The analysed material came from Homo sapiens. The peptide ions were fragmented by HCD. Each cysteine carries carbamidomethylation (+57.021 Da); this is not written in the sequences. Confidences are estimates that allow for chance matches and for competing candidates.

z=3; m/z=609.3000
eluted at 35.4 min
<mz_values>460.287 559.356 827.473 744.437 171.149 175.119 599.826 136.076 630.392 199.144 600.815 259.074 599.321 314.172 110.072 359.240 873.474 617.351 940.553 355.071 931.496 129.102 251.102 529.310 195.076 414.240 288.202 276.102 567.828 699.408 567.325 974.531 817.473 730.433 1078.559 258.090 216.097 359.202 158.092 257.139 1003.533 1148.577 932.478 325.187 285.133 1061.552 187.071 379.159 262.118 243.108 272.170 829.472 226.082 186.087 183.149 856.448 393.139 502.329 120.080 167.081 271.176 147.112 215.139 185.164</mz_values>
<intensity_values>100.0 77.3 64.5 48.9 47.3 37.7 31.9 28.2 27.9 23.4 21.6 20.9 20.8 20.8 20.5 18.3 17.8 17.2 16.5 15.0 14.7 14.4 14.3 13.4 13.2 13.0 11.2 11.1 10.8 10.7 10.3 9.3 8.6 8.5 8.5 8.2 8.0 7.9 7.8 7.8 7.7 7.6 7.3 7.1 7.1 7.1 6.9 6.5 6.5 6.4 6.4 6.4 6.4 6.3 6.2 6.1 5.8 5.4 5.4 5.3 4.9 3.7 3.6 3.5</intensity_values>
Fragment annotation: y1 (175.119) | y2 (288.202) | y3 (359.240) | y4 (460.287) | y5 (559.356) | y6 (630.392) | y7 (744.437) | y8 (873.474) | y9 (974.531) | y10 (1061.552) | y11 (1148.577) | b2 (199.144) | b3 (314.172) | y1-NH3 (158.092) | y2-NH3 (271.176) | y8-NH3 (856.448) | a2 (171.149) | int NA (186.087) | int DYGG (393.139) | imm Y (136.076)
Match: VVDYGGSSSTENAVTAIR
Confidence: 0.99
PTMs: none; Calculated monoisotopic mass: 1824.8854 Da; Error: -3.9 ppm; Share of listed intensity explained: 50%; Bonds covered: 13 of 17; Source protein: C5a anaphylatoxin chemotactic receptor 2 (C5AR2, Q9P296); Protein positions: 187-204; Species: Homo sapiens; Precursor neutral mass: 1824.878 Da; Order not shown by the fragments: Y4-S7